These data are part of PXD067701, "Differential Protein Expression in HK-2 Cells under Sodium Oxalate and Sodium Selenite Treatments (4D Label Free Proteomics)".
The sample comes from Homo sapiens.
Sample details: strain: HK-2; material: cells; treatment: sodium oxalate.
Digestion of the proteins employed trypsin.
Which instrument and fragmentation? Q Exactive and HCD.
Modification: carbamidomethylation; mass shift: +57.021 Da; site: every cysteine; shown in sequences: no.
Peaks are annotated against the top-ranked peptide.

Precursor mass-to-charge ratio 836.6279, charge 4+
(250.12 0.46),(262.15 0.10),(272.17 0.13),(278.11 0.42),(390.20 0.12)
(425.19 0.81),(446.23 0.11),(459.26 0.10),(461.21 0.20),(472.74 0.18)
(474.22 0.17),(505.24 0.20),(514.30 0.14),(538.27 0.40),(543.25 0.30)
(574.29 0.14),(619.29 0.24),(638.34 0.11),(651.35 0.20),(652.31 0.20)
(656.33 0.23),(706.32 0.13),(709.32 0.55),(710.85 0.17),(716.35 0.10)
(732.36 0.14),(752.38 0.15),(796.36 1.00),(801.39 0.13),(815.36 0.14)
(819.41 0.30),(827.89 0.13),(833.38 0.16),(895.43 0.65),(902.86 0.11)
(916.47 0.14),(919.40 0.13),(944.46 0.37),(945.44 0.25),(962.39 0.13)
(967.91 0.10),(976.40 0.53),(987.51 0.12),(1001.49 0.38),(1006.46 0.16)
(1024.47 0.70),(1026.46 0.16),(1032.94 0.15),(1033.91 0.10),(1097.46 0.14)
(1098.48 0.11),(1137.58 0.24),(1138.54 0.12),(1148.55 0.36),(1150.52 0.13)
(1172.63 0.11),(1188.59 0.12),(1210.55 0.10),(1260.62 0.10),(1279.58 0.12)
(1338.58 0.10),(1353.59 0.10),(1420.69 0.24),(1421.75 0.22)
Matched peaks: b17++ = 976.40; y10 = 1001.49; y9 = 944.46; y11 = 1148.55; y6 = 619.29; y9++ = 472.74; b18++ = 1032.94; y7 = 732.36; y12 = 1279.58; b19++ = 1098.48; y5 = 459.26
First choice: FPNSLDQTDMHGDSEYNIMFGPDICGPGTK
Confidence in the match: fairly high
Lower-ranked matches: none close
Chemical formula: C143H211N37O50S3
Precursor error: +16.7 ppm
Share of listed intensity explained: 18%
Species: Homo sapiens
Observed mass: 3342.482 Da
Termini: one end was not made by the enzyme
Order not shown by the fragments: F1-N17, P22-D23, G26-K30